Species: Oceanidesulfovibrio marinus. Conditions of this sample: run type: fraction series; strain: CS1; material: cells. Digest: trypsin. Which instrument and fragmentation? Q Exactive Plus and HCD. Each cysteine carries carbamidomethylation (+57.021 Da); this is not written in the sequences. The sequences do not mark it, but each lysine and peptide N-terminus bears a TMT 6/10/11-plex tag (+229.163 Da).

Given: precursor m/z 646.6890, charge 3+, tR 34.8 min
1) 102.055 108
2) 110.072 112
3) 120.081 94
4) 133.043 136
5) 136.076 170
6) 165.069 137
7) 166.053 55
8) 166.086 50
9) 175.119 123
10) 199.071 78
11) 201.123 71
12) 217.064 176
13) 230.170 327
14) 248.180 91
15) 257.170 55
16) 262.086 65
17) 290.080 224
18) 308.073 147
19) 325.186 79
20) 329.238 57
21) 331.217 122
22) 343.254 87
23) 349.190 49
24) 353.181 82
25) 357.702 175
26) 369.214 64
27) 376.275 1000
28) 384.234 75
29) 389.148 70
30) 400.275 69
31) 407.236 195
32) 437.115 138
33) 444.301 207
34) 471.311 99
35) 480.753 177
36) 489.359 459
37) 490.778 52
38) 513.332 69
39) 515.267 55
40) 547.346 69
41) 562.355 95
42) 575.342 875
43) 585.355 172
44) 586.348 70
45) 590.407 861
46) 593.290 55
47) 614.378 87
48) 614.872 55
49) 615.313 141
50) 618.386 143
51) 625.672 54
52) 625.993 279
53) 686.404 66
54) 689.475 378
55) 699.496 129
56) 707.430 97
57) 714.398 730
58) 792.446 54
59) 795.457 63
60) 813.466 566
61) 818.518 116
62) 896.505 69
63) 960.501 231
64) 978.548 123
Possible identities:
1) VAANEVM(ox)CEVTLK (99%)
Modified residues: oxidation on M7
Calculated mass: 1937.0368 Da
Error: +4.3 ppm
Explained intensity: 57%
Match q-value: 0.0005
Neutral mass: 1937.045 Da
Stretches of unproven order: none
Fragment matches:
  376.28 y1
  489.36 y2
  590.41 y3
  689.48 y4
  818.52 y5
  978.55 y6
  329.24 b1
  400.28 b2
  471.31 b3
  585.36 b4
  714.40 b5
  813.47 b6
  960.50 b7
  795.46 b6-H2O
  896.51 b7-CH4SO
  686.40 a5
  201.12 internal VT
  262.09 internal CE-CO
  290.08 internal CE
  308.07 internal M(ox)C
  389.15 internal CEV
  437.12 internal M(ox)CE
  102.06 immonium E
  133.04 immonium C(cam)
  230.17 intact tag